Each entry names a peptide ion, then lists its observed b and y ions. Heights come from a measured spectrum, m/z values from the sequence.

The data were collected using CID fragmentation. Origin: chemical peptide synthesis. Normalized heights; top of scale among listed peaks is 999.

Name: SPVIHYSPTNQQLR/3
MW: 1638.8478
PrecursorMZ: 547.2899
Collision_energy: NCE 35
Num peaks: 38
175.1190 78 y1
185.0921 80 b2
267.6554 17 b5++
272.6637 56 y4++
284.1605 106 b3
288.2030 165 y2
329.6852 116 y5++
349.1870 102 b6++
380.2090 11 y6++
392.7030 302 b7++
397.2445 103 b4
416.2616 346 y3
428.7354 999 y7++
441.2294 174 b8++
472.2514 158 y8++
491.7533 308 b9++
534.3035 99 b5
544.3202 4 y4
548.7747 5 b10++
612.8040 403 b11++
622.3126 214 y10++
658.3631 559 y5
676.8333 90 b12++
678.8546 304 y11++
697.3668 175 b6
728.3888 722 y12++
733.3754 159 b13++
759.4108 129 y6
776.9152 33 y13++
784.3988 669 b7
856.4636 269 y7
881.4516 21 b8
943.4955 33 y8
982.4993 95 b9
1096.5422 19 b10
1106.5588 11 y9
1224.6007 3 b11
1352.6593 1 b12

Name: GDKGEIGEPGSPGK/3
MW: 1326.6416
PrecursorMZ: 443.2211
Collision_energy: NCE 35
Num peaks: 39
147.1128 3 y1
151.0790 1 b3++
151.0972 1 y3++
173.0557 4 b2
179.5897 1 b4++
194.6132 1 y4++
204.1343 4 y2
244.1110 3 b5++
271.6503 999 y6++
300.6530 23 b6++
301.1506 57 b3
301.1870 57 y3
329.1638 21 b7++
336.1716 9 y7++
358.1721 3 b4
364.6823 20 y8++
388.2191 9 y4
393.6851 449 b8++
421.2243 16 y9++
445.2405 1 y5
470.7222 7 b10++
487.2147 33 b5
514.2382 22 b11++
514.2563 22 y11++
542.2933 599 y6
562.7646 1 b12++
578.3038 7 y12++
591.2753 2 b13++
600.2988 78 b6
635.8173 1 y13++
657.3203 22 b7
671.3359 10 y7
728.3574 10 y8
786.3629 303 b8
841.4414 1 y9
883.4156 1 b9
940.4371 1 b10
1027.4691 1 b11
1027.5055 1 y11

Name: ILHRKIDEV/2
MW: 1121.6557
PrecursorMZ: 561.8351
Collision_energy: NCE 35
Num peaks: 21
227.1754 46 b2
247.1288 36 y2
324.7188 2 b5++
362.1558 38 y3
364.2343 115 b3
380.2216 4 y6++
381.2609 162 b6++
438.7743 514 b7++
448.7511 999 y7++
475.2399 18 y4
503.2956 791 b8++
505.2931 338 y8++
520.3354 117 b4
603.3348 74 y5
648.4304 117 b5
759.4359 143 y6
761.5145 223 b6
876.5414 214 b7
896.4948 280 y7
1005.5840 5 b8
1009.5789 23 y8

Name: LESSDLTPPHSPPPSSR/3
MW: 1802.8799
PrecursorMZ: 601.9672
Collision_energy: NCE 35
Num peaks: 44
175.0951 2 y3++
175.1190 2 y1
223.6215 1 y4++
243.1339 102 b2
262.1510 1 y2
272.1479 9 y5++
320.6743 16 y6++
330.1660 18 b3
349.1830 2 y3
364.1903 6 y7++
417.1980 6 b4
432.7198 17 y8++
446.2358 5 y4
481.2462 13 y9++
529.7725 356 y10++
532.2249 44 b5
539.2642 4 b10++
543.2885 8 y5
580.2964 185 y11++
582.7802 15 b11++
631.3066 3 b12++
636.8384 45 y12++
640.3413 41 y6
645.3090 26 b6
679.8329 2 b13++
694.3519 85 y13++
727.3734 17 y7
728.3594 71 b14++
737.8679 110 y14++
746.3567 90 b7
771.8754 9 b15++
781.3839 999 y15++
815.3914 2 b16++
843.4094 2 b8
845.9052 54 y16++
864.4323 3 y8
940.4622 1 b9
961.4850 3 y9
1058.5377 10 y10
1077.5211 1 b10
1159.5854 1 y11
1164.5531 2 b11
1261.6060 1 b12
1387.6964 1 y13

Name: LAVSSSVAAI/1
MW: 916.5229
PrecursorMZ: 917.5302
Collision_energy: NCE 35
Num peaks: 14
274.1761 3 y3
284.1969 4 b3
371.2289 23 b4
373.2445 10 y4
458.2609 81 b5
460.2766 30 y5
545.2930 107 b6
547.3086 28 y6
634.3406 89 y7
644.3614 316 b7
715.3985 429 b8
733.4091 72 y8
786.4356 999 b9
804.4462 17 y9

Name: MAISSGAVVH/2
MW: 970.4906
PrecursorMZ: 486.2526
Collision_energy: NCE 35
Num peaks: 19
156.0768 82 y1
203.0849 436 b2
255.1452 61 y2
285.1557 3 y6++
316.1689 402 b3
354.2136 76 y3
385.2138 300 y8++
403.2010 150 b4
420.7323 50 y9++
425.2507 54 y4
482.2722 1 y5
547.2545 22 b6
569.3042 337 y6
618.2916 34 b7
656.3362 999 y7
717.3600 20 b8
769.4203 656 y8
816.4284 32 b9
840.4574 127 y9

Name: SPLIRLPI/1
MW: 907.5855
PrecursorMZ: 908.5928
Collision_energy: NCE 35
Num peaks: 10
298.1761 101 b3
342.2387 9 y3
411.2602 97 b4
498.3398 69 y4
567.3613 999 b5
611.4239 71 y5
680.4454 394 b6
724.5080 76 y6
777.4981 79 b7
821.5607 35 y7

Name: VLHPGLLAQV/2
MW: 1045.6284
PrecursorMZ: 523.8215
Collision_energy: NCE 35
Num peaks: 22
213.1598 17 b2
246.1448 146 y2
309.1921 4 b6++
317.1819 85 y3
350.2187 181 b3
365.7342 18 b7++
401.2527 256 b8++
417.7452 10 y8++
430.2660 105 y4
447.2714 11 b4
465.2820 999 b9++
474.2873 84 y9++
504.2929 18 b5
543.3501 10 y5
600.3715 6 y6
617.3770 213 b6
697.4243 158 y7
730.4610 313 b7
801.4981 508 b8
834.4832 48 y8
929.5567 169 b9
947.5673 20 y9

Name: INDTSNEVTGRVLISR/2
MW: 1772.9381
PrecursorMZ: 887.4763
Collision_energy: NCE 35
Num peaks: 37
262.1510 8 y2
343.1612 8 b3
375.2350 22 y3
444.2089 13 b4
451.2825 8 y8++
488.3191 31 y4
500.8167 53 y9++
531.2409 11 b5
565.3380 23 y10++
587.3875 53 y5
594.2862 17 b11++
622.3595 20 y11++
645.2839 17 b6
665.8755 52 y12++
700.3624 17 b13++
716.3994 999 y13++
743.4886 28 y6
773.9128 148 y14++
774.3264 148 b7
800.4205 37 b15++
800.5101 37 y7
830.9343 69 y15++
873.3948 43 b8
901.5578 17 y8
974.4425 6 b9
1000.6262 40 y9
1031.4640 11 b10
1129.6688 9 y10
1187.5651 39 b11
1243.7117 15 y11
1286.6335 22 b12
1330.7438 4 y12
1399.7175 46 b13
1431.7914 1 y13
1512.8016 53 b14
1546.8184 2 y14
1599.8336 46 b15

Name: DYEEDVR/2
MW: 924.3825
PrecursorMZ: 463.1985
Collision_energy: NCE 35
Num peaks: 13
175.1190 54 y1
274.1874 170 y2
279.0975 346 b2
324.1534 19 y5++
389.2143 112 y3
405.6851 43 y6++
408.1401 150 b3
518.2569 385 y4
537.1827 54 b4
647.2995 999 y5
652.2097 104 b5
751.2781 34 b6
810.3629 1 y6

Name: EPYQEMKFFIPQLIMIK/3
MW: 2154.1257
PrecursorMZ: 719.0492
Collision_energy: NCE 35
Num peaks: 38
227.1026 4 b2
260.1969 8 y2
309.2064 1 y5++
373.2357 3 y6++
390.1660 3 b3
391.2374 33 y3
421.7621 536 y7++
478.3041 52 y8++
504.3214 50 y4
518.2245 63 b4
527.2391 3 b8++
600.7733 14 b9++
617.4055 47 y5
625.3725 16 y10++
647.2672 12 b5
657.3154 81 b10++
689.4200 18 y11++
705.8417 6 b11++
745.4641 32 y6
754.9402 23 y12++
769.8710 5 b12++
778.3076 28 b6
819.4615 25 y13++
826.4131 11 b13++
842.5168 999 y7
883.4908 17 y14++
906.4026 10 b7
948.4753 7 b15++
955.6009 62 y8
965.0225 15 y15++
1005.0174 4 b16++
1013.5488 3 y16++
1053.4709 1 b8
1102.6693 12 y9
1200.5394 8 b9
1249.7377 5 y10
1313.6234 23 b10
1410.6763 1 b11